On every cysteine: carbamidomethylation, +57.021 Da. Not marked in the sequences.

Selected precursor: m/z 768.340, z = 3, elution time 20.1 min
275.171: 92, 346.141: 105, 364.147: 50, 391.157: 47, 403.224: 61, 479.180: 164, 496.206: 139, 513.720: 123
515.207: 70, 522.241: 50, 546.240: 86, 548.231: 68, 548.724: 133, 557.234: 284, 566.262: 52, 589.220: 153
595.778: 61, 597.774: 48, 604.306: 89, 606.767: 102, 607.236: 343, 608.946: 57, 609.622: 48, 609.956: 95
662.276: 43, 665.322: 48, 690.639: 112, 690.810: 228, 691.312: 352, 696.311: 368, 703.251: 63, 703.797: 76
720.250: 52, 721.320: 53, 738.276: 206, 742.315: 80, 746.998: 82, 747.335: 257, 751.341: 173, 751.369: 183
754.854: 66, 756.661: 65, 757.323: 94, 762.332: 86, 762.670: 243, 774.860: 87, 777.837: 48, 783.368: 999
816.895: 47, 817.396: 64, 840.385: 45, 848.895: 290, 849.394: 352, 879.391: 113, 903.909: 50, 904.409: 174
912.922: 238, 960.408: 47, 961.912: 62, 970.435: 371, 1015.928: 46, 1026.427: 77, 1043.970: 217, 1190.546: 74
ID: DTFDQMGKPAVSM[+15.9949]QM[+15.9949]NSQGAK 99%
Mods: oxidation on M13 and oxidation on M15; Molecular formula: C93H151N27O35S3; Calculated mass: 2302.0028 Da; Backbone bonds with an ion: 15 of 20; Neutral mass: 2301.998 Da; Order taken from the database: D1-T2, P9-A10, N16-S17, G19-K21
Peak assignments: y(3) = 275.171 | b(3)-18 = 346.141 | b(3) = 364.147 | internal-FDQ = 391.157 | y(4) = 403.224 | b(4) = 479.180 | y(9)(2+) = 513.720 | b(10)(2+) = 546.240 | y(10)-18(2+) = 548.231 | y(10)-17(2+) = 548.724 | y(10)(2+) = 557.234 | b(5)-18 = 589.220 | b(11)(2+) = 595.778 | y(11)-18(2+) = 597.774 | y(6) = 604.306 | y(11)(2+) = 606.767 | b(5) = 607.236 | y(13)(2+) = 690.810 | y(13)(2+) 13C = 691.312 | y(19)(3+) = 696.311 | b(13)-18(2+) = 703.797 | b(6) = 738.276 | y(7) = 751.341 | y(15)-64(2+) = 751.369 | y(14)(2+) = 754.854 | precursor-18(3+) = 762.332 | precursor-17(3+) = 762.670 | y(15)-17(2+) = 774.860 | y(15)(2+) = 783.368 | y(16)-64(2+) = 816.895 | y(16)-64(2+) 13C = 817.396 | y(16)-17(2+) = 840.385 | y(16)(2+) = 848.895 | y(16)(2+) 13C = 849.394 | y(8) = 879.391 | y(17)-18(2+) = 903.909 | y(17)-17(2+) = 904.409 | y(17)(2+) = 912.922 | y(18)-17(2+) = 961.912 | y(18)(2+) = 970.435 | y(9) = 1026.427 | y(19)(2+) = 1043.970 | b(11) = 1190.546

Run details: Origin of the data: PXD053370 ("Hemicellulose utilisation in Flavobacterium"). The biological source of the sample is Flavobacterium sp. F52. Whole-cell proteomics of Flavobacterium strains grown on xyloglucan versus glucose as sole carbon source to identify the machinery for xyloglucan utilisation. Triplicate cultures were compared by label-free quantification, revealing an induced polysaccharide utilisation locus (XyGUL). Experimental condition: strain: DSM2064 (UW101); material: whole cells; medium: minimal A medium with xyloglucan. Cleavage enzyme: trypsin. The measurements were made on Orbitrap Fusion.